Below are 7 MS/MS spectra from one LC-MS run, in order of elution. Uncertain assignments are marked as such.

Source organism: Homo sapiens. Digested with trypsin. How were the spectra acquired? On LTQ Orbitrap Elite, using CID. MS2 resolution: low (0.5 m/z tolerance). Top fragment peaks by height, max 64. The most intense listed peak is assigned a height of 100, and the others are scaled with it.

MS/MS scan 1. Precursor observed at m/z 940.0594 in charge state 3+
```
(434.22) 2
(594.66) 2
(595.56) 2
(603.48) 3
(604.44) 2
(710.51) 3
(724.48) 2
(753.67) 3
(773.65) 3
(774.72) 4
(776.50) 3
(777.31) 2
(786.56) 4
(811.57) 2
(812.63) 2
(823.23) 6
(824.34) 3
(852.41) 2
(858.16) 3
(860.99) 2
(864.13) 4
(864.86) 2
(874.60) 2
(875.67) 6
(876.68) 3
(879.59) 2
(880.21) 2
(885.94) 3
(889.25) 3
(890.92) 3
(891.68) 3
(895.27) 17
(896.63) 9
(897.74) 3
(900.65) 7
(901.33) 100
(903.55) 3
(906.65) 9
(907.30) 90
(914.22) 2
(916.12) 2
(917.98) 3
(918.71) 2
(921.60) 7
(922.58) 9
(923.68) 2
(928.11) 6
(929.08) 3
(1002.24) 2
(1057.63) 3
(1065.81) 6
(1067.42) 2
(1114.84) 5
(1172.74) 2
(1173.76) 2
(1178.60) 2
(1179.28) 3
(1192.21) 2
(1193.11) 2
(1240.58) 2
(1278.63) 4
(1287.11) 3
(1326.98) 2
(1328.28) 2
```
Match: no confident match

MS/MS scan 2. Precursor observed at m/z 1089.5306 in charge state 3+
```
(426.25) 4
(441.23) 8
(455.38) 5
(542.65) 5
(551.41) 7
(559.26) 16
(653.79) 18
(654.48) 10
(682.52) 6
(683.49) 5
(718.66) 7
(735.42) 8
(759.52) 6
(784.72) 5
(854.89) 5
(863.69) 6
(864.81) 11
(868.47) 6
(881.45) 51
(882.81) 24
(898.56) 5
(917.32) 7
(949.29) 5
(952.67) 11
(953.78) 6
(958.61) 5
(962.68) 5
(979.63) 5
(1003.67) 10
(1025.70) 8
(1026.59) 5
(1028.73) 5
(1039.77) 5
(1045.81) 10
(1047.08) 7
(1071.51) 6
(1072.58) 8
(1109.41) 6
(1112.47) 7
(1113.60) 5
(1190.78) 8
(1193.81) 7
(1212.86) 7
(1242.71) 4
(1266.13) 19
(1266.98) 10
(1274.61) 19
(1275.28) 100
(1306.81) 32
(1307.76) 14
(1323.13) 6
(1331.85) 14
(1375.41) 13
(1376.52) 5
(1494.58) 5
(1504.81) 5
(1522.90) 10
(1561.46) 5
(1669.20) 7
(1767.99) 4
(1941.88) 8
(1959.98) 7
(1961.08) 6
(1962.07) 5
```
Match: EEASTSLPTKPTQGASSASEPQEAPPKPAEDK isolated at M+1 (low); else EEASTSLPTKPTQ[Deamidated]GASSASEPQEAPPKPAEDK (very low); else EEASTSLPTKPTQGASSASEPQ[Deamidated]EAPPKPAEDK (very low)
From protein: Putative lipid scramblase CLPTM1 (CLPTM1, O96005)
Labelled peaks for the leading candidate:
m/z 441.23: y8²⁺
m/z 559.26: y5
m/z 653.79: y12²⁺
m/z 881.45: y8
m/z 898.56: b9-H2O
m/z 952.67: y9
m/z 953.78: y9 isotope
m/z 1242.71: b12
m/z 1274.61: y25²⁺
m/z 1306.81: y12
m/z 1307.76: y12 isotope
m/z 1504.81: y14-H2O
m/z 1522.90: y14
m/z 1767.99: y17
m/z 1959.98: b20
m/z 1961.08: b20 isotope

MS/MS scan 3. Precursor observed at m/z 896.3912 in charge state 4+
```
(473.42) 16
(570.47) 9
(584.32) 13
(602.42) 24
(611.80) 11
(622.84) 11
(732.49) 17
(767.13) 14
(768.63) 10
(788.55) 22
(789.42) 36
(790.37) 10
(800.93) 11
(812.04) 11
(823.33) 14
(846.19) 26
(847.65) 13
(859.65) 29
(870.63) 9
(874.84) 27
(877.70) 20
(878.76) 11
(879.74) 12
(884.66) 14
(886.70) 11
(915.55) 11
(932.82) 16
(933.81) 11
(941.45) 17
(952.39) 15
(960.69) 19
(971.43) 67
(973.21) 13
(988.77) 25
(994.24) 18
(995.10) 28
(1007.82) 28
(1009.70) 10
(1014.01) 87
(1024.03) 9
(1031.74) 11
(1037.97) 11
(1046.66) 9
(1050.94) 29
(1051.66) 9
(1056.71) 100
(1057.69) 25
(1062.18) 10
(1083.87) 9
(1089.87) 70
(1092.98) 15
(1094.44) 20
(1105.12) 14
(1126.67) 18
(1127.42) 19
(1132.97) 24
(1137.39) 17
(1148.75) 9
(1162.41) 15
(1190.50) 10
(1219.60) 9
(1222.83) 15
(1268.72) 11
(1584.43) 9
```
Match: GEEVEGAGWMPGREPTTHAEAQGDEGDGEEGLQR isolated at M+1 (moderate); else GEEVEGAGWMPGREPTTHAEAQ[Deamidated]GDEGDGEEGLQR (very low)
The extra dalton could be deamidation or an isotope peak.
From protein: Protein AHNAK2 (AHNAK2, Q8IVF2)
Labelled peaks for the leading candidate:
m/z 473.42: y4
m/z 602.42: y5
m/z 788.55: y7
m/z 915.55: b9
m/z 960.69: y9
m/z 1046.66: b10
m/z 1089.87: y10 or y31³⁺
m/z 1132.97: y32³⁺
m/z 1268.72: y24²⁺

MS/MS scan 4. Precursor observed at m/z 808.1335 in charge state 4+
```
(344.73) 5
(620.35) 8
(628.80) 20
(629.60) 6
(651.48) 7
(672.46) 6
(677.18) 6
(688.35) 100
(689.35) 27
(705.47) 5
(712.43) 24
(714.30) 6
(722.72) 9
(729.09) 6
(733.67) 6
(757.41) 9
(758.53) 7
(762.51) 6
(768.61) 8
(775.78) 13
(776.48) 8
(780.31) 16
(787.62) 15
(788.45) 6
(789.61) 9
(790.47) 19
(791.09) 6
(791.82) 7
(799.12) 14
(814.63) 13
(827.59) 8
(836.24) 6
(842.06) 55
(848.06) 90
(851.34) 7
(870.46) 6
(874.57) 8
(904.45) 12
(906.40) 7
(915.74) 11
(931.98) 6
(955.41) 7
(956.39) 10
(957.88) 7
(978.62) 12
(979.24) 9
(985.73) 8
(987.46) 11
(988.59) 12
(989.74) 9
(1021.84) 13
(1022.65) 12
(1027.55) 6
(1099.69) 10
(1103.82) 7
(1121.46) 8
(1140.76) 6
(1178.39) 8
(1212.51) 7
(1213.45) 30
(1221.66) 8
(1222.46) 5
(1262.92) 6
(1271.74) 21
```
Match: QKQEEESLGQVTDQ[Deamidated]VEVNAQNSVPDEEAK (very low); else QKQEEESLGQVTDQVEVNAQNSVPDEEAK isolated at M+1 (very low); else QKQEEESLGQVTDQVEVN[Deamidated]AQNSVPDEEAK (very low); else Q[Deamidated]KQEEESLGQVTDQVEVNAQNSVPDEEAK (very low)
Labelled peaks for the leading candidate:
m/z 344.73: y6²⁺
m/z 628.80: b11²⁺
m/z 651.48: y12²⁺
m/z 688.35: y6
m/z 689.35: y6 isotope
m/z 787.62: y7
m/z 788.45: y7 isotope
m/z 842.06: b15-H2O²⁺
m/z 874.57: y8
m/z 915.74: b16²⁺
m/z 978.62: y18-H2O²⁺
m/z 987.46: y18²⁺
m/z 988.59: y9
m/z 989.74: y9 isotope
m/z 1121.46: b20²⁺ or y21-NH3²⁺
m/z 1213.45: b22-H2O²⁺
m/z 1271.74: b23²⁺

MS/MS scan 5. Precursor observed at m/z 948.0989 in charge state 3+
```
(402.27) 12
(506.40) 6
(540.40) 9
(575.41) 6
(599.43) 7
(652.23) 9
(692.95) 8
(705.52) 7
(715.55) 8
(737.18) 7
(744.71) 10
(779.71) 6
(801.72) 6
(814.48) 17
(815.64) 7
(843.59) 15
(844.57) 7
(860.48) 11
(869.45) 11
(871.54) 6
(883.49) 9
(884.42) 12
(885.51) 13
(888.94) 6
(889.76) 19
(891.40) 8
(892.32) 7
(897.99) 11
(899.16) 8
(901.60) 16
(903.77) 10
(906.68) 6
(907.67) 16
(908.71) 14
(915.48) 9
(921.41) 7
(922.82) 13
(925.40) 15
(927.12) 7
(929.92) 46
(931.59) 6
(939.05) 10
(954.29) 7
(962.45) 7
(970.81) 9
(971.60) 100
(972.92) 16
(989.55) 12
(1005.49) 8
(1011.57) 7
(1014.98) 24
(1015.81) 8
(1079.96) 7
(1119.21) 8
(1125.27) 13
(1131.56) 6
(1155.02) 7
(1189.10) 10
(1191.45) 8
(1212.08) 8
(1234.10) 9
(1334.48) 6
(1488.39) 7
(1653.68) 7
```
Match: DQELAQESPPGMAGVEN[Deamidated]EDEAELNLR (moderate)
Labelled peaks:
m/z 402.27: y3
m/z 540.40: b5-NH3
m/z 715.55: y6
m/z 744.71: y13²⁺
m/z 814.48: b7
m/z 815.64: b7 isotope
m/z 883.49: b8-H2O
m/z 884.42: b8-NH3
m/z 901.60: b8
m/z 922.82: y17²⁺
m/z 971.60: y18²⁺
m/z 1014.98: y19²⁺
m/z 1079.96: y20²⁺
m/z 1212.08: b23-H2O²⁺

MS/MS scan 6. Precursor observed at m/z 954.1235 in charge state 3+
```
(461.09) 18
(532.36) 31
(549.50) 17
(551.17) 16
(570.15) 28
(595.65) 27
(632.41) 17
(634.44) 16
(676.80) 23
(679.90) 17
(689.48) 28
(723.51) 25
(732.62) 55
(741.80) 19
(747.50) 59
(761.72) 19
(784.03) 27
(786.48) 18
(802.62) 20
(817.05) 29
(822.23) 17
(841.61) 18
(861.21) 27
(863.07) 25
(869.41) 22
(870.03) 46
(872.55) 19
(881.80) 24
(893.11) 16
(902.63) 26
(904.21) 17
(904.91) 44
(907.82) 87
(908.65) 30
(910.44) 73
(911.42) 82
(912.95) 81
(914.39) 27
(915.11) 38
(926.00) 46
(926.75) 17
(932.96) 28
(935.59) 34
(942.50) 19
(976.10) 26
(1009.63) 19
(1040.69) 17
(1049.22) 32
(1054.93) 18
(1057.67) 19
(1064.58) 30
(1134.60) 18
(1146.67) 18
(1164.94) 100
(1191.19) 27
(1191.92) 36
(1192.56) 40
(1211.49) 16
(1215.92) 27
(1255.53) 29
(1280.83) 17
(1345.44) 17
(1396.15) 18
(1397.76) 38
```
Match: N[Deamidated]LNIINTHAYNQPEDLVYSQPEMR (very low); else NLNIINTHAYN[Deamidated]QPEDLVYSQPEMR (very low); else NLN[Deamidated]IINTHAYNQPEDLVYSQPEMR (very low); else NLNIINTHAYNQ[Deamidated]PEDLVYSQPEMR (very low)
Localization is not certain.
Labelled peaks for the leading candidate:
m/z 532.36: y4
m/z 732.62: y12²⁺
m/z 747.50: y6
m/z 802.62: y20³⁺
m/z 861.21: b15-H2O²⁺
m/z 870.03: b15²⁺
m/z 910.44: y7
m/z 976.10: b17²⁺
m/z 1009.63: y8
m/z 1057.67: b18²⁺
m/z 1146.67: y19²⁺
m/z 1164.94: b20²⁺
m/z 1397.76: b12

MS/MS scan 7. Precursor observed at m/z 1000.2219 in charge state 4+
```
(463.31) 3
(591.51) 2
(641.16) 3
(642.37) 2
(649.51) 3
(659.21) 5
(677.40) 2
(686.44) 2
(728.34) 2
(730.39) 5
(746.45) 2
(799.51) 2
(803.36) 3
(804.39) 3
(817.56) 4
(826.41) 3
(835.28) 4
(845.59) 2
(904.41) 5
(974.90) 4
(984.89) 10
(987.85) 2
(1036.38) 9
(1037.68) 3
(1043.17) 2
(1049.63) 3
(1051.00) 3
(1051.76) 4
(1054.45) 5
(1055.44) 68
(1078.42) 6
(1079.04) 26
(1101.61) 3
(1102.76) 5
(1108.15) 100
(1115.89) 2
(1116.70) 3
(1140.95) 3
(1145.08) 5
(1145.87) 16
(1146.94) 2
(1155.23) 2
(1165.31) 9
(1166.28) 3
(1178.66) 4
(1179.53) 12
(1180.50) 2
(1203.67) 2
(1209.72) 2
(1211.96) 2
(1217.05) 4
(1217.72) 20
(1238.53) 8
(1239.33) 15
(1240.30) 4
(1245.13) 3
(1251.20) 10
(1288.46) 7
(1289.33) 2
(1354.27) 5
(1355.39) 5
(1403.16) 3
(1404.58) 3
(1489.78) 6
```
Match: FTVDTISAGQGDVMVFVEDPEGNKEEAQVTPDSDKNK isolated at M+1 (low); else FTVDTISAGQGDVMVFVEDPEGNKEEAQ[Deamidated]VTPDSDKNK (very low); else FTVDTISAGQGDVMVFVEDPEGN[Deamidated]KEEAQVTPDSDKNK (very low)
Labelled peaks for the leading candidate:
m/z 463.31: b4
m/z 591.51: y5
m/z 677.40: b6
m/z 746.45: b7-H2O
m/z 803.36: y7
m/z 835.28: b8
m/z 904.41: y8
m/z 984.89: y18-H2O²⁺ or y18-NH3²⁺
m/z 1051.00: y19²⁺
m/z 1055.44: b20²⁺
m/z 1165.31: y21²⁺
m/z 1217.72: y34³⁺
m/z 1238.53: y22²⁺
m/z 1403.16: y25²⁺